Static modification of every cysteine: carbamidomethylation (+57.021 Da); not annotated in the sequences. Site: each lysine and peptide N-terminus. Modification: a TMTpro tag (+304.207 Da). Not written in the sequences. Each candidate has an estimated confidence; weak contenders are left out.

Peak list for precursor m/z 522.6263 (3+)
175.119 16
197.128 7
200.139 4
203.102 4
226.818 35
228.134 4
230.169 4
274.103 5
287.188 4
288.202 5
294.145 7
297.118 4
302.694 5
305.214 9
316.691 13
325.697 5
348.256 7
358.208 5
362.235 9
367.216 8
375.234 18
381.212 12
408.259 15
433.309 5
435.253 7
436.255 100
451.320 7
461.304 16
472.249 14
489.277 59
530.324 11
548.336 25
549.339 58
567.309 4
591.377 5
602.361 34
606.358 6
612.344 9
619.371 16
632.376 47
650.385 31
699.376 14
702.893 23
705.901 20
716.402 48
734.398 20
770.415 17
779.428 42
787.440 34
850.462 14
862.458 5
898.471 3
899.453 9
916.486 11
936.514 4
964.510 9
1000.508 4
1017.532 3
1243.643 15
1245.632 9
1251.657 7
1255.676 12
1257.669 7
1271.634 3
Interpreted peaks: 175.12: y1; 200.14: internal-NL-28; 228.13: internal-NL; 288.20: y2; 305.21: whole tag; 358.21: y3-17; 375.23: y3; 408.26: a1; 436.26: b1; 472.25: y4-17; 489.28: y4; 549.34: b2; 602.36: y5; 632.38: b3-18; 650.39: b3; 699.38: y6-17; 716.40: y6; 770.42: y7-17; 779.43: b4; 787.44: y7; 850.46: b5; 898.47: y8-18; 899.45: y8-17; 916.49: y8; 936.51: a6; 964.51: b6; 1000.51: y9-17; 1017.53: y9
Proposed peptides: {"MLTEANLNSLR": "near certain, 99%"}
Modified residues: only the fixed ones; Molecular formula: C60[13C]7H117N17[15N]2O21S; Calculated mass: 1564.8568 Da; Mass error: +0.2 ppm; Explained intensity: 64%; Bonds covered: 10 of 10; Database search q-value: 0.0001; Stretches of unproven order: none

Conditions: Peptides were produced with trypsin as the protease. Instrument used: Orbitrap Fusion Lumos.